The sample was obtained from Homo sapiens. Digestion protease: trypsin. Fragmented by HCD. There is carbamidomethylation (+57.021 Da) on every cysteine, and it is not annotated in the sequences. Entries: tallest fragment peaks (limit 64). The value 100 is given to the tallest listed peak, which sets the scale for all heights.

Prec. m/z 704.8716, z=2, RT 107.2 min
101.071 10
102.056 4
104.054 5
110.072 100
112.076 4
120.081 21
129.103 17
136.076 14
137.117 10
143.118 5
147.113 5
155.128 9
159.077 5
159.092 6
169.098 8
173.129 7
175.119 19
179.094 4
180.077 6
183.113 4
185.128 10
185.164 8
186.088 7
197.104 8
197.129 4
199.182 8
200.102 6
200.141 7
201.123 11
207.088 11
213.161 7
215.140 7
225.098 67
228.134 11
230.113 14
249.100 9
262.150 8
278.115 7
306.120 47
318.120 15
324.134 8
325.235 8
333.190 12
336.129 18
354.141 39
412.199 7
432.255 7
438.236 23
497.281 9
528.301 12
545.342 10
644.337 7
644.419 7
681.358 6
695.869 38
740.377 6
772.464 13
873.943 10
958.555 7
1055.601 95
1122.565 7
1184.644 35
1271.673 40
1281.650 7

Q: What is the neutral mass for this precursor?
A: Subtract 1.00728 from the m/z and multiply the result by 2: 1407.729 Da.

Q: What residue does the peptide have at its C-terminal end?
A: Residue: arginine (R).

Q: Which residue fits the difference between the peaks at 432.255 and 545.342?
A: A difference of 113.087 is observed; it matches leucine or isoleucine (L/I), residue mass 113.084.

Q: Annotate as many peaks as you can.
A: 101.07 immonium Q, 110.07 immonium H, 159.08 internal AS, 159.09 immonium W, 175.12 y1, 185.16 internal VL-CO, 197.10 a2, 200.14 internal QV-CO, 207.09 b2-H2O, 213.16 internal VL, 225.10 b2, 228.13 internal QV, 262.15 y2, 333.19 y3, 336.13 b3-H2O, 354.14 b3, 412.20 internal PWQ, 432.26 y4, 528.30 y9++, 545.34 y5, 644.42 y6, 695.87 parent-H2O++, 772.46 y7, 958.56 y8, 1055.60 y9, 1184.64 y10, 1271.67 y11

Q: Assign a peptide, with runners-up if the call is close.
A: HSQ[Deamidated]PWQVLVASR (high)

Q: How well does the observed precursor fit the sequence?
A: The computed m/z is 704.8702; the error is therefore +2.0 ppm.